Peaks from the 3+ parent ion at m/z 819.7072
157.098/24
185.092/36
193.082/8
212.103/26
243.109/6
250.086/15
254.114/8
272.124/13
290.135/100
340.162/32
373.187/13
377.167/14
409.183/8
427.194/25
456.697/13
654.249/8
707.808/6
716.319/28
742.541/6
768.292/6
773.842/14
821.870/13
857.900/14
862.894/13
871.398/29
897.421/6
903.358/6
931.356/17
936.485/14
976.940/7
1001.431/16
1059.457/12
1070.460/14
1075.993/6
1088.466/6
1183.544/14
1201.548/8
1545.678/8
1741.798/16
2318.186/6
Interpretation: AGTDDGHGGYKPFQNPVPNQSPSS (confidence 0.90)
Mods: none | Mass error: +0.2 ppm | Matched intensity: 72% | Bonds covered: 10 of 23 | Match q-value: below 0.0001 | From protein: Interleukin-4 receptor subunit alpha (Il4r, P16382) | Species: Mus musculus | Order taken from the database: A1-H7, P12-N15, P18-Q20
Matched peaks: 290.135 = y3 | 185.092 = int(SP) | 340.162 = int(QNP) | 871.398 = b17 2+ | 716.319 = y7 | 212.103 = b3-H2O | 427.194 = int(PNQS) | 157.098 = int(SP-CO) | 931.356 = b10 | 1741.798 = b17 | 377.167 = y4 | 862.894 = b17-NH3 2+ | 821.870 = b16 2+ | 272.124 = y3-H2O | 373.187 = int(PFQ) | 1059.457 = b11 | 654.249 = b7 | 1545.678 = b15 | 193.082 = y2 | 903.358 = a10 | 707.808 = b14-NH3 2+ | 768.292 = b9 | 243.109 = int(QN)

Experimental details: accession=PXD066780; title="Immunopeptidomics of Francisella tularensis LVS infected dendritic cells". Sample preparation did not include digestion with a protease. Instrument used: Q Exactive.